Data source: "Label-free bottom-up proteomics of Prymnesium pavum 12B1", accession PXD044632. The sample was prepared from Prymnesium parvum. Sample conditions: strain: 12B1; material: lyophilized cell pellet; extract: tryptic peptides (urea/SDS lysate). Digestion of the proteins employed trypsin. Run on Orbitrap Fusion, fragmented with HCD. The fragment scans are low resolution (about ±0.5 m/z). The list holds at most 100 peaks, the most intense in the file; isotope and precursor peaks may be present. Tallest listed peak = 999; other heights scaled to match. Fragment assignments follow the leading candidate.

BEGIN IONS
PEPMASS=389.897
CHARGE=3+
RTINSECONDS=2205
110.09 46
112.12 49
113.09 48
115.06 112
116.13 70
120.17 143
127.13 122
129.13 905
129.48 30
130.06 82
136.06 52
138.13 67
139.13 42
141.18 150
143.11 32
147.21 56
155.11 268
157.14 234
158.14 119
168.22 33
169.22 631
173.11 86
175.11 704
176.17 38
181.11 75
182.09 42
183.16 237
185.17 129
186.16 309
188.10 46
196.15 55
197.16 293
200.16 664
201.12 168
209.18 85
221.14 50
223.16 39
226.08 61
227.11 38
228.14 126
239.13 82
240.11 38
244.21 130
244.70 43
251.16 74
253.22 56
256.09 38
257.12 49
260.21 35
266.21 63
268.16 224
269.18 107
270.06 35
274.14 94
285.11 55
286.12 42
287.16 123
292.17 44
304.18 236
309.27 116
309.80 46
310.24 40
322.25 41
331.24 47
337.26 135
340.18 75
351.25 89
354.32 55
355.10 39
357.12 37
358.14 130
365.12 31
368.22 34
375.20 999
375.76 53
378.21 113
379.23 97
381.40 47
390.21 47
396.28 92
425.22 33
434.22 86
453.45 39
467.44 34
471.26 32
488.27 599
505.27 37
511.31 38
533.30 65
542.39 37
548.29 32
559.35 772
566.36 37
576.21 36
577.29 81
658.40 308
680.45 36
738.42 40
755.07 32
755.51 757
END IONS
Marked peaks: 375.20 = y3, 559.35 = y5, 755.51 = y7, 175.11 = y1, 200.16 = a2, 488.27 = y4, 658.40 = y6, 304.18 = y2, 157.14 = y1-H2O, 268.16 = b3-NH3, 358.14 = y3-NH3, 228.14 = b2, 287.16 = y2-NH3, 378.21 = y7++, 285.11 = b3, 257.12 = a3, 680.45 = b7
Best hit: NLGKPVALAER
Assignment confidence: high
Other candidates: -
Chemical formula: C51H90N16O15; From protein: Imidazole glycerol phosphate synthase hisHF (AB1Y20_005915, A0AB34J075); Position in protein: 269-279